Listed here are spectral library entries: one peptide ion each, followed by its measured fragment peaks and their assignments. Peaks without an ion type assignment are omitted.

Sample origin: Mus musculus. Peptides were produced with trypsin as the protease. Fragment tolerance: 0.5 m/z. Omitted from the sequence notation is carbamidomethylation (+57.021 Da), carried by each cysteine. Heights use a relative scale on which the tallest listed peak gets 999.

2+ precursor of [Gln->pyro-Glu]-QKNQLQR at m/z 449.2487
175.13 838 y1+
222.23 281 b2-H2O+
240.19 562 b2+
286.19 286 y2-NH3+
303.24 721 y2+
336.19 149 b3-H2O+
337.21 465 b3-NH3+
354.26 316 b3+
416.32 823 y3+
417.34 180 y3+ isotope
465.32 189 b4-NH3+
527.34 364 y4-NH3+
544.36 715 y4+
545.33 202 y4+ isotope
641.40 324 y5-NH3+
658.48 999 y5+
659.42 235 y5+ isotope
Chance of being right: 0.99